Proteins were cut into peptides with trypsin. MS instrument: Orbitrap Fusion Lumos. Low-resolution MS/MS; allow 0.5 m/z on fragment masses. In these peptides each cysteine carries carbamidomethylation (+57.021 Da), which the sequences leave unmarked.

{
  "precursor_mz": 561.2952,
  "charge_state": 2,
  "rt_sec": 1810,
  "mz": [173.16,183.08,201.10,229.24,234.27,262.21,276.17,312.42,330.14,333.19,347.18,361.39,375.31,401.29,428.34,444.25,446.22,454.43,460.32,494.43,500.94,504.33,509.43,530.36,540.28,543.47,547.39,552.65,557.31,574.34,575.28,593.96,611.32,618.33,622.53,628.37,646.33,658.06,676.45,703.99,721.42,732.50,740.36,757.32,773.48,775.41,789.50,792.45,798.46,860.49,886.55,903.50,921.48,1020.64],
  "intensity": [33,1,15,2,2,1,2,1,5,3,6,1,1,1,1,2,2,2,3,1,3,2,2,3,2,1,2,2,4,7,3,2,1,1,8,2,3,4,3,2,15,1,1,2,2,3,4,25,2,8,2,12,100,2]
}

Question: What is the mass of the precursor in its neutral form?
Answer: A neutral mass of 1120.576 Da follows from (m/z − 1.00728) × 2.

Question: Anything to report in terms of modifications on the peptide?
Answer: No, none to report.

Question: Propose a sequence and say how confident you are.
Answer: TVEAFNLAEK - 99%

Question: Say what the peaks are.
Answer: 173.16 (a2), 201.10 (b2), 276.17 (y2), 347.18 (y3), 460.32 (y4), 530.36 (b5-H2O), 557.31 (y5-NH3), 574.34 (y5), 575.28 (y5 iso1), 721.42 (y6), 792.45 (y7), 903.50 (y8-H2O), 921.48 (y8)